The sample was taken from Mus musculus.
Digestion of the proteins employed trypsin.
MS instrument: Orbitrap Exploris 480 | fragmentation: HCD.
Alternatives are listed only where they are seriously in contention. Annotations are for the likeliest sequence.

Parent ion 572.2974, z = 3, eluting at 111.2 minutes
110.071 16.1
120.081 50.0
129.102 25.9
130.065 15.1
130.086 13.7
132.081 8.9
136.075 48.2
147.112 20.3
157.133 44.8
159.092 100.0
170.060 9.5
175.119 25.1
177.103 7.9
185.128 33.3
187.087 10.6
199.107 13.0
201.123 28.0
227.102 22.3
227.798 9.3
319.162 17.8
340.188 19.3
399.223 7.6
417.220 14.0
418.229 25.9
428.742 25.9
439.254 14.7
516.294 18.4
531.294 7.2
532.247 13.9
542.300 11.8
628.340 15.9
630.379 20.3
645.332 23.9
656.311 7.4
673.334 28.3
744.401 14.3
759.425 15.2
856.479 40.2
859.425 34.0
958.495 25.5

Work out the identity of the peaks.
129.102 (y1-H2O), 130.086 (y1-NH3), 147.112 (y1), 159.092 (immonium W), 319.162 (y3), 340.188 (internal-PEL), 418.229 (y4), 428.742 (y8 2+), 439.254 (internal-PELV), 542.300 (b5), 630.379 (y6), 656.311 (b6-NH3), 673.334 (b6), 759.425 (y7), 856.479 (y8), 859.425 (b7)

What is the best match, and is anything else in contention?
KNEGLMWPELVVGDK, 0.99

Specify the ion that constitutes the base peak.
The ion at m/z 159.092 is immonium W, corresponding to the immonium ion of tryptophan.